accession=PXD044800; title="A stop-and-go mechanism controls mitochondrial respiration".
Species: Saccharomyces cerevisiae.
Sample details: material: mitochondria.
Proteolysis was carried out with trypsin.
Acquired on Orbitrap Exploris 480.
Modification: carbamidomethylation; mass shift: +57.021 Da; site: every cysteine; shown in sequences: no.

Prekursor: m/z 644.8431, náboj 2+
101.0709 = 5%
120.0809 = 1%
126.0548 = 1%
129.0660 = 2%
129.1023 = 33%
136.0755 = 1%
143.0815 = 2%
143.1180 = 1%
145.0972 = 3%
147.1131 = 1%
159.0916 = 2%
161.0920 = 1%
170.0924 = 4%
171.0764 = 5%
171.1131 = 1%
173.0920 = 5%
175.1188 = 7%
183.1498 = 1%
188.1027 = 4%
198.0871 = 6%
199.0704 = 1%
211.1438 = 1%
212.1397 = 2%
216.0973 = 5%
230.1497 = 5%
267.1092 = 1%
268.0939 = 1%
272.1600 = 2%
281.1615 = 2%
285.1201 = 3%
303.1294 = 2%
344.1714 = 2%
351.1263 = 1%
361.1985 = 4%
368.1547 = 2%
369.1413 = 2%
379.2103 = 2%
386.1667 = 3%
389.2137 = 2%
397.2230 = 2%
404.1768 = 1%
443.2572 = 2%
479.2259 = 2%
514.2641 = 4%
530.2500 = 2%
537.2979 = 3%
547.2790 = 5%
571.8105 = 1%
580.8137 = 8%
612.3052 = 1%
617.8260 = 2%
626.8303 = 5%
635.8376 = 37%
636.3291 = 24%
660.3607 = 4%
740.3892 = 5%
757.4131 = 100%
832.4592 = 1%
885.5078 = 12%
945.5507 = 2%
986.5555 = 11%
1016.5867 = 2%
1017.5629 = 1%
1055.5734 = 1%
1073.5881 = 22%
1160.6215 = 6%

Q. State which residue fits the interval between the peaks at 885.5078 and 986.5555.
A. A residue mass of 101.0477, that of threonine (T), matches the observed gap of 101.0477.

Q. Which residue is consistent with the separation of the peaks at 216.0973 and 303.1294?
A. Gap 87.0321: serine (S), residue mass 87.0320.

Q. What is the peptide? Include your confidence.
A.
#1 QSSTKPLWWR, 99%

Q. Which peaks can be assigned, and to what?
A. {"101.07": "a1", "159.09": "imm(W)", "175.12": "y1", "183.15": "int(PL-CO)", "188.10": "a2", "198.09": "b2-H2O", "199.07": "b2-NH3", "211.14": "int(PL)", "212.14": "int(TK-H2O)", "216.10": "b2", "230.15": "int(TK)", "285.12": "b3-H2O", "303.13": "b3", "344.17": "y2-NH3", "361.20": "y2", "379.21": "y5^2", "386.17": "b4-H2O", "397.22": "int(PLW)", "404.18": "b4", "443.26": "y6^2", "514.26": "b5-H2O", "530.25": "y3-NH3", "537.30": "y8^2", "547.28": "y3", "571.81": "y9-H2O^2", "580.81": "y9^2", "635.84": "parent-H2O^2", "636.33": "parent-NH3^2", "660.36": "y4", "740.39": "y5-NH3", "757.41": "y5", "885.51": "y6", "986.56": "y7", "1055.57": "y8-H2O", "1073.59": "y8", "1160.62": "y9"}